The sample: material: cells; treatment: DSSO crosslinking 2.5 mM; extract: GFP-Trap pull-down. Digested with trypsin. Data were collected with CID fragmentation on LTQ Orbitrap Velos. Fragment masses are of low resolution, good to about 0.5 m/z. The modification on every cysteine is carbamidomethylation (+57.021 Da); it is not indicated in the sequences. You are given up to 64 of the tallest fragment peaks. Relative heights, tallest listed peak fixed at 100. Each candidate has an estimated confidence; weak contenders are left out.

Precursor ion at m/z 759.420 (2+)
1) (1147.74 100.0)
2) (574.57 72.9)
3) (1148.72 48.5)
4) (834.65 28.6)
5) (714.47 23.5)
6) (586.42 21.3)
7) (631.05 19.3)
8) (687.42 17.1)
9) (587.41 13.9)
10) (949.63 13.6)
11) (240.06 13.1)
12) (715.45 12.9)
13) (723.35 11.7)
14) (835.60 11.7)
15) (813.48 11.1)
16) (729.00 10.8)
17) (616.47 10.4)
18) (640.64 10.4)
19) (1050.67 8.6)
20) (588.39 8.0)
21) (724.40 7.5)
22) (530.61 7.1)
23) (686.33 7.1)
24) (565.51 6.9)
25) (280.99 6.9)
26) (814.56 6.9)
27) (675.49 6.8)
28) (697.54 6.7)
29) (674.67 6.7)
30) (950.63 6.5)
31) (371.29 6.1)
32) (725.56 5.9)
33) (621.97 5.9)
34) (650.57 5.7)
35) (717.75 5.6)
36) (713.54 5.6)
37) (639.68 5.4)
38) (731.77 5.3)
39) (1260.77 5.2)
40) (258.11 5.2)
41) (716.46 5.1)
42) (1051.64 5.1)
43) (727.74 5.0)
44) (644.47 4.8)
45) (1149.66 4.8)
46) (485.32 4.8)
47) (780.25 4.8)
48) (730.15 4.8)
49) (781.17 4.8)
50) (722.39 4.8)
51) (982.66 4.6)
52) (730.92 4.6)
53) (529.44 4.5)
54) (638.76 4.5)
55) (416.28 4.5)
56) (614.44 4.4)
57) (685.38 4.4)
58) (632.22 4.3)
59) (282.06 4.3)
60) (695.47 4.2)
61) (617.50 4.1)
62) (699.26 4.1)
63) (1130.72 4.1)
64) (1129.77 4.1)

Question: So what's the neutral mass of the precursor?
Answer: 1516.825 Da. Working: subtract the proton mass 1.00728 from the m/z, then multiply by 2.

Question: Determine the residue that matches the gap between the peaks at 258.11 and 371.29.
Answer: Spacing 113.18 -> leucine or isoleucine (L/I), residue mass 113.08.

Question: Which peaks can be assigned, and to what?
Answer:
| m/z | ion |
|---|---|
| 416.28 | y3 +IKR |
| 529.44 | y4 +L |
| 616.47 | y5 +S |
| 687.42 | y6 +A |
| 834.65 | y7 +F |
| 949.63 | y8 +D |
| 1050.67 | y9 +T |
| 1147.74 | y10 +P |
| 574.57 | y10²⁺ |
| 1260.77 | y11 +L |
| 631.05 | y11²⁺ |
| 258.11 | b2 +[Acetyl]-SQ |
| 371.29 | b3 +L |
| 1129.77 | y10-H2O |
| 1130.72 | y10-NH3 |
| 240.06 | b2-H2O |
| 813.48 | b7-H2O |
| 617.50 | y5 M+1 |
| 835.60 | y7 M+1 |
| 950.63 | y8 M+1 |
| 1051.64 | y9 M+1 |
| 1148.72 | y10 M+1 |

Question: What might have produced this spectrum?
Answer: [Acetyl]-SQLPTDFASLIKR (0.99)